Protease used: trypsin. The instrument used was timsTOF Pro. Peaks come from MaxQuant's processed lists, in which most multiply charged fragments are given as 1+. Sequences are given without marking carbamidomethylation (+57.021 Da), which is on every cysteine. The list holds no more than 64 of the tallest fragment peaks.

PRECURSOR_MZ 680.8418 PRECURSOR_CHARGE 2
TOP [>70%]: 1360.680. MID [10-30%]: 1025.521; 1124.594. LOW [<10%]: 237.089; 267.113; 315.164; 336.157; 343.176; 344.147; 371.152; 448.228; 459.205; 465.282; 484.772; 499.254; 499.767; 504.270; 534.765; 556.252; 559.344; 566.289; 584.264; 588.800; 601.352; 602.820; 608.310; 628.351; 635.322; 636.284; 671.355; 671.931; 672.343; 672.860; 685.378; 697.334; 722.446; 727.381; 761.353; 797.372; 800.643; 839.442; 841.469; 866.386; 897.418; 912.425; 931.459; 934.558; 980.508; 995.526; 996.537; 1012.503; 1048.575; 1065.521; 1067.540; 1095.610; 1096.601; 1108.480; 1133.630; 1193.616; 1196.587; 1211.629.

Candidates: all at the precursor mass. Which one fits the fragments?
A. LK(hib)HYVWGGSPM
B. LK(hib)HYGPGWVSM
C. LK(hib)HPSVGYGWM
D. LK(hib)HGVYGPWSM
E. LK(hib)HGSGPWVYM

Candidate B. The b and y ions that match come to 3 for A, 9 for B, 4 for C, 5 for D and 3 for E.

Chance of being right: 90%
Fragment annotation:
- y2, 237.089
- y3, 336.157
- internal-GWV, 343.176
- b3, 465.282
- b4, 628.351
- b5, 685.378
- b7, 839.442
- b8, 1025.521
- a9, 1096.601
- b9, 1124.594
- b10-H2O, 1193.616
- b10, 1211.629
- precursor, 1360.680